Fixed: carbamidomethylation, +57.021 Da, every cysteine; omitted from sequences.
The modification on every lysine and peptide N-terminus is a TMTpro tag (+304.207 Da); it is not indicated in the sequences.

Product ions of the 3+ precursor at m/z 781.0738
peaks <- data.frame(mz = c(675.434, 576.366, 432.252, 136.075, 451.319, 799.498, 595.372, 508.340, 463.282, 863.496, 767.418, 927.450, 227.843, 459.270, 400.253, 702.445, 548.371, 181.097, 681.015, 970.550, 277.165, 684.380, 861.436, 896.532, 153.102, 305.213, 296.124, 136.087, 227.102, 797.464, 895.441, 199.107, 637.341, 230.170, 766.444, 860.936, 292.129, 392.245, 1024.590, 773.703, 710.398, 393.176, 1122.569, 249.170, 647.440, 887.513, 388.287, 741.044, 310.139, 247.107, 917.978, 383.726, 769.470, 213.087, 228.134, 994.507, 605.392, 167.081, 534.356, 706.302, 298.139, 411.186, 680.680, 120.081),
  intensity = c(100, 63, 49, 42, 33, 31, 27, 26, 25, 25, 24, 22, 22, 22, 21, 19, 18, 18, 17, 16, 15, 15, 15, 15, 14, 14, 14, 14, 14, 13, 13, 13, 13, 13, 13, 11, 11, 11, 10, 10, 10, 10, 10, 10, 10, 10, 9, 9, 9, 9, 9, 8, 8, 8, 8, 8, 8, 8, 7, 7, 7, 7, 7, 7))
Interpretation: SALVPDT(ph)PPDTPPAM(ox)K
Probability correct: 98%
Modifications: phosphorylation on T7 and oxidation on M15 | Formula: C88[13C]14H168N19[15N]4O34PS | Precursor error: +2.7 ppm | Cleavages seen: 9 of 15 | Source protein: MAP7 domain-containing protein 1 (MAP7D1, Q3KQU3) | Protein's organism: Homo sapiens | Stretches of unproven order: P5-D6, P8-T11, P13-M15
Fragment matches:
m/z 305.213: whole tag
m/z 310.139: internal PPD
m/z 383.726: y4(2+)
m/z 392.245: b1
m/z 400.253: y5-CH4SO(2+)
m/z 411.186: internal PPDT
m/z 432.252: y5(2+)
m/z 451.319: y1
m/z 463.282: b2
m/z 534.356: y2-CH4SO
m/z 548.371: a3
m/z 576.366: b3
m/z 605.392: y3-CH4SO
m/z 637.341: y9(2+)
m/z 647.440: a4
m/z 675.434: b4
m/z 702.445: y4-CH4SO
m/z 766.444: y4
m/z 799.498: y5-CH4SO
m/z 863.496: y5
m/z 887.513: b6
m/z 970.550: b7-H3PO4

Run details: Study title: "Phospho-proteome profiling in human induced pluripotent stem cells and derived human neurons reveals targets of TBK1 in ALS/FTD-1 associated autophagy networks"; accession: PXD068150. Sample organism: Homo sapiens. The sample: method: TMTpro 18-plex, Orbitrap HCD MS2. Cleaved with trypsin. These are HCD spectra.